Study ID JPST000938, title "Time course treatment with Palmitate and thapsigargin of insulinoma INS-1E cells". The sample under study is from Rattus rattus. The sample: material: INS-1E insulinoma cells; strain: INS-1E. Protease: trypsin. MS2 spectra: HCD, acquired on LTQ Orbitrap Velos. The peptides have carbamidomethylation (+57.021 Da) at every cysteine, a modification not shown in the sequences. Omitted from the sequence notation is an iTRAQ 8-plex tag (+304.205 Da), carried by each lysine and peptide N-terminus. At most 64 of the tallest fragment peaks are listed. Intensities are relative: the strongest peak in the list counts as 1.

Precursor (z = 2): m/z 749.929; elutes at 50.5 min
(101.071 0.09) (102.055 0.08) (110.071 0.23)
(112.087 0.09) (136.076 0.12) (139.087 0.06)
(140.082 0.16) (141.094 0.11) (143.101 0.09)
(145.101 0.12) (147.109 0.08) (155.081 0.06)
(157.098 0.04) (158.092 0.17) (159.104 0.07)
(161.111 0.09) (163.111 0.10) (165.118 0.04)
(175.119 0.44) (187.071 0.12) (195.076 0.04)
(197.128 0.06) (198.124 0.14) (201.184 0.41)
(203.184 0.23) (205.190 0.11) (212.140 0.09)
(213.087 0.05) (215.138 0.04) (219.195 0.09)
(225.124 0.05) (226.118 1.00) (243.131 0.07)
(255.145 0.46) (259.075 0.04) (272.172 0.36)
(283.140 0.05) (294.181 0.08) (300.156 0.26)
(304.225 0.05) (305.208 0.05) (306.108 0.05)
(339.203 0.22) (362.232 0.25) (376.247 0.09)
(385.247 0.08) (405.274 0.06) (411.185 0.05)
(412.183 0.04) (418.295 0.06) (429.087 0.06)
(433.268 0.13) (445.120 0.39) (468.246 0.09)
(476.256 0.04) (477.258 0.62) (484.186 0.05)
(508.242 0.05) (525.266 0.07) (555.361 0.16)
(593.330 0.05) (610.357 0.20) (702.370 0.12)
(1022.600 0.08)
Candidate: GDPQLEGLIPR
Match confidence: confident, 99%
Modifications: only the fixed ones | Backbone bonds with an ion: 6 of 10 | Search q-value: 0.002 | Neutral mass: 1497.843 Da
Peak identities: 101.07 immonium Q | 102.06 immonium E | 112.09 immonium R-NH3 | 158.09 y1-NH3 | 175.12 y1 | 255.15 y2-NH3 | 272.17 y2 | 300.16 internal LEG | 305.21 cleaved tag | 339.20 internal PQL | 362.23 b1 | 468.25 internal PQLE | 477.26 b2 | 525.27 internal PQLEG | 555.36 y5 | 702.37 b4 | 1022.60 y9